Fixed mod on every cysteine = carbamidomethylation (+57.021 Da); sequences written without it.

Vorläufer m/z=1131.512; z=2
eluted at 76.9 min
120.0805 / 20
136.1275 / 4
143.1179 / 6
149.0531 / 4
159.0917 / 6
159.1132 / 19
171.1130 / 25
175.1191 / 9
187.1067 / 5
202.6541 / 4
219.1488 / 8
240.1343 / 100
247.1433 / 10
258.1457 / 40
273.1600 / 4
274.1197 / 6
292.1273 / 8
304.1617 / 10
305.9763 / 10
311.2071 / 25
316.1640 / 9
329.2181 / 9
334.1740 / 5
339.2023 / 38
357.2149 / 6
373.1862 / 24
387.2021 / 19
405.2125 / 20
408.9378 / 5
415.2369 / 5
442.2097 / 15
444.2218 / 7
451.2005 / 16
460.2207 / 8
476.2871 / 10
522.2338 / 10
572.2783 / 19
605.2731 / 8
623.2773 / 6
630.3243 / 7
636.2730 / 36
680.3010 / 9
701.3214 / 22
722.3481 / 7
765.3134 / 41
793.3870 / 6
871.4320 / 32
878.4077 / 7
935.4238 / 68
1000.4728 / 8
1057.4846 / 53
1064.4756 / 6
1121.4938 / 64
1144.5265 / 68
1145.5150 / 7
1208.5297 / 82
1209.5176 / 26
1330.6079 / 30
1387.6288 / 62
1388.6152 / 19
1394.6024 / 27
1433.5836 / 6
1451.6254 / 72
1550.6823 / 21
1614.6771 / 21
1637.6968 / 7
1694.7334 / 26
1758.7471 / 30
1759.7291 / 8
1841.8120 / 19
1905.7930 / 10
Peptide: VASVFGSYGWSGEGIENAM[+15.9949]ER
Chance of being right: 0.99
Mods: oxidation on M19
Intensity explained: 81%
Cleavages seen: 18 of 20
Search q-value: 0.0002
Protein: Oxidoreductase (CD630_16230, Q186H7)
Species: Clostridioides difficile
Precursor neutral mass: 2261.009 Da
Stretches of unproven order: V1-A2, G6-S7
Peak identities: 240.1343 b3-H2O, 1208.5297 y11, 1451.6254 y13, 935.4238 y8, 1144.5265 y11-CH4SO, 1121.4938 y10, 1387.6288 y13-CH4SO, 765.3134 y6, 258.1457 b3, 339.2023 b4-H2O, 636.2730 y5, 871.4320 y8-CH4SO, 1330.6079 y12-CH4SO, 1758.7471 y16, 1394.6024 y12, 1694.7334 y16-CH4SO, 171.1130 b2, 701.3214 y6-CH4SO, 1550.6823 y14-CH4SO, 1614.6771 y14, 120.0805 F immonium, 405.2125 int ASVF, 1841.8120 y17-CH4SO, 572.2783 y5-CH4SO, 159.1132 int SV-CO, 387.2021 y3-CH4SO, 451.2005 y3, 522.2338 y4, 1905.7930 y17, 304.1617 y2, 247.1433 int VF, 316.1640 int SVF-H2O, 329.2181 a4, 175.1191 y1, 1000.4728 y9-CH4SO, 219.1488 int VF-CO, 292.1273 int FGS, 878.4077 y7, 630.3243 b7-H2O, 159.0917 W immonium, 143.1179 a2, 274.1197 int WS, 357.2149 b4, 793.3870 b8-H2O, 1064.4756 y9, 334.1740 int SVF, 187.1067 int SV

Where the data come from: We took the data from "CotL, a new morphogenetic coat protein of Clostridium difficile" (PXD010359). organism=Clostridioides difficile 630. Digest: trypsin. Setup: Q Exactive HF, HCD.